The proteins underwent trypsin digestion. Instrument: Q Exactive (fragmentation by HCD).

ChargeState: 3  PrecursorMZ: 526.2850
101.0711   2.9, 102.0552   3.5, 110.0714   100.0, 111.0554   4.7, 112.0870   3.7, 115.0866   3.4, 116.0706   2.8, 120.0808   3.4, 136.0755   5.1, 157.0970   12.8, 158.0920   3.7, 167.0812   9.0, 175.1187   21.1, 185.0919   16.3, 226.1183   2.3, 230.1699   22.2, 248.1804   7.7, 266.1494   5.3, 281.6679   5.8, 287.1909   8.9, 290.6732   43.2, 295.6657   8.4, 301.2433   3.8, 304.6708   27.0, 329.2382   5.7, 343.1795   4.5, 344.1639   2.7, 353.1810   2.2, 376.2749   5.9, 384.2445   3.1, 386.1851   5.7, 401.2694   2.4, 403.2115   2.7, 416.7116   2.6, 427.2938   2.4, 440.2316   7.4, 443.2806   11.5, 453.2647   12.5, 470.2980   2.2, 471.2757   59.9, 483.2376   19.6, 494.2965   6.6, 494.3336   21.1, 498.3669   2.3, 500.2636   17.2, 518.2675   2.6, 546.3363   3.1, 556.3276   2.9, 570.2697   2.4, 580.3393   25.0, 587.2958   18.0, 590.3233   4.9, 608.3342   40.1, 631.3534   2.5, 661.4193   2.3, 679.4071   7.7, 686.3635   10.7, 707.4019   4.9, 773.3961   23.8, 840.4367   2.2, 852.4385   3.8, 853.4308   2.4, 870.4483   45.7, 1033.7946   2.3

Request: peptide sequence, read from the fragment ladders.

The precursor, m/z 526.2850 with charge state 3+, has neutral mass 1575.833 Da.

y ions: C-terminus first, starting mass water plus a proton (19.018):
y1 175.1187: +156.1009 = R
y3 403.2115: +228.0928 = a mass that would fit D + L/I, or E + V, or M + P, or N + N
y4 500.2636: +97.0521 = P
y5 587.2958: +87.0322 = S
y6 686.3635: +99.0677 = V
y7 773.3961: +87.0326 = S
y8 870.4483: +97.0522 = P
Delta mass, final y ion to intact peptide (MH+): 706.39 = a stretch that the mass alone does not identify

We read the b series from the N-terminus, starting from a proton (1.007):
b1 287.1909: +286.1836 = G with the terminal +229.16
b2 384.2445: +97.0536 = P
b3 471.2757: +87.0312 = S
b4 608.3342: +137.0585 = H
b5 707.4019: +99.0677 = V

So far the sequence reads [TMT6plex]-GPSHVPSVSP[gap 228.0928]R, with masses in place of the unread parts.

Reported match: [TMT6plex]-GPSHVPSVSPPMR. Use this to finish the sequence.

PM weighs 228.093, for the gap of 228.0928.
Peptide mass: 1575.839 Da (calculated).

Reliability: very strong, 99%
Annotated peaks: 110.0714 = Imm-H | 471.2757 = b3 | 870.4483 = y8 | 608.3342 = b4 | 304.6708 = b4++ | 580.3393 = a4 | 773.3961 = y7 | 230.1699 = whole tag | 175.1187 = y1 | 483.2376 = y4-NH3 | 587.2958 = y5 | 500.2636 = y4 | 185.0919 = int(PS) | 157.0970 = int(PS-CO) | 453.2647 = b3-H2O | 443.2806 = a3 | 686.3635 = y6 | 167.0812 = int(PS-H2O) | 287.1909 = b1 | 295.6657 = b4-H2O++ | 679.4071 = a5 | 386.1851 = y3-NH3 | 707.4019 = b5 | 590.3233 = b4-H2O | 852.4385 = y8-H2O | 158.0920 = y1-NH3 | 112.0870 = Imm-R-NH3 | 384.2445 = b2 | 403.2115 = y3 | 518.2675 = int(PSHVP) | 570.2697 = y5-NH3